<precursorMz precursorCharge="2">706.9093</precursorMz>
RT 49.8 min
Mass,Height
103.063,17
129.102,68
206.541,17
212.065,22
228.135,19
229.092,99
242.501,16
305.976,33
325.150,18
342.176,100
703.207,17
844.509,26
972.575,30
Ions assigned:
844.509  y7+
972.575  y8+
229.092  b2+
342.176  b3+
129.102  y1-H2O+
212.065  b2-NH3+
325.150  b3-NH3+
228.135  internal NL
Putative IDs:
* NNLVQEVDLKLK (good, 90%)
Formula: C62H109N17O20
Theoretical neutral mass: 1411.8035 Da
Precursor mass error: +0.4 ppm
Protein: Low-density lipoprotein receptor-related protein 2 (LRP2, P98164)
Residues: 4128-4139
Organism: Homo sapiens
Precursor neutral mass: 1411.804 Da
Order not fixed by the main ion series: E6-K12

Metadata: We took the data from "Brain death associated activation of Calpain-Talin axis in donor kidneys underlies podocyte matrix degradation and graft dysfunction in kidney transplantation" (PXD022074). Species sampled: Homo sapiens. Recorded for this sample: run type: fraction series; material: kidney cortex biopsy, pooled; fraction: gel slice 02. Cleaved with trypsin. Spectrometer: Q Exactive HF.